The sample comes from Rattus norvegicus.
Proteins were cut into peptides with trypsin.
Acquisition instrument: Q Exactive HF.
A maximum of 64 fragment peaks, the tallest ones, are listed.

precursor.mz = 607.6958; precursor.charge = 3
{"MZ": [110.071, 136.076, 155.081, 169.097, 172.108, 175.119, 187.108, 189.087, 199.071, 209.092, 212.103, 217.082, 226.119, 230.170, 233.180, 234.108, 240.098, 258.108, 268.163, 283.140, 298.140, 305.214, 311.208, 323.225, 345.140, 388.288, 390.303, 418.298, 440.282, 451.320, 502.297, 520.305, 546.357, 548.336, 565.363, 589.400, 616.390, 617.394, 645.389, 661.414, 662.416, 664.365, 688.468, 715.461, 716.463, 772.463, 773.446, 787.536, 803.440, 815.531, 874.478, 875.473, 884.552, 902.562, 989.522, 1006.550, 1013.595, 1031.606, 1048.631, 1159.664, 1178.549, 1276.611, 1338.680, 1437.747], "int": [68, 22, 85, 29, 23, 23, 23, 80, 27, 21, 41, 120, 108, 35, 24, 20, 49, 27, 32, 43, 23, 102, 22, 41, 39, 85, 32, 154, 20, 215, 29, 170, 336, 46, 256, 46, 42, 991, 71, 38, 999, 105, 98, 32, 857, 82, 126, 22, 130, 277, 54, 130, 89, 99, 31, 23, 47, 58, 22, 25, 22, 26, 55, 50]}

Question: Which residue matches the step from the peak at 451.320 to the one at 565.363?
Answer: The distance between the peaks is 114.043, which fits the residue mass of asparagine (N), 114.043.

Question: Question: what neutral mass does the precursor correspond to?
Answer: The value is 1820.066 Da, the product of (m/z − 1.00728) and 3.

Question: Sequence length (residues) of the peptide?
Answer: It contains 11 residues.

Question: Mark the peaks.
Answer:
- internal VS-H2O, 169.097
- internal VS, 187.108
- internal SE-CO, 189.087
- internal SE-H2O, 199.071
- internal PN, 212.103
- internal SE, 217.082
- internal QP, 226.119
- internal EQ-H2O, 240.098
- internal EQ, 258.108
- cleaved tag, 305.214
- internal SEQ, 345.140
- a1, 390.303
- b1, 418.298
- y1, 451.320
- b2, 546.357
- y2-NH3, 548.336
- y2, 565.363
- a3, 589.400
- b3, 617.394
- y3-NH3, 645.389
- y3, 662.416
- a4, 688.468
- b4, 716.463
- y4-H2O, 772.463
- y4-NH3, 773.446
- a5, 787.536
- b5, 815.531
- b6-H2O, 884.552
- b6, 902.562
- y6-NH3, 989.522
- y6, 1006.550
- b7-H2O, 1013.595
- b7, 1031.606
- b8, 1159.664

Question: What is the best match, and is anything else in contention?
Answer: (+304.21)-LQAVVSEQPNK(+304.21)
Reliability: near certain

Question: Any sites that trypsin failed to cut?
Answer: Zero.

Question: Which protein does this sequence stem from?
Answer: Kinectin 1 (Ktn1, A0A8I6A4W2), residues 719 to 729.

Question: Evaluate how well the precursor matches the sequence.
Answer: Theoretical m/z = 607.6957, thus error = +0.2 ppm.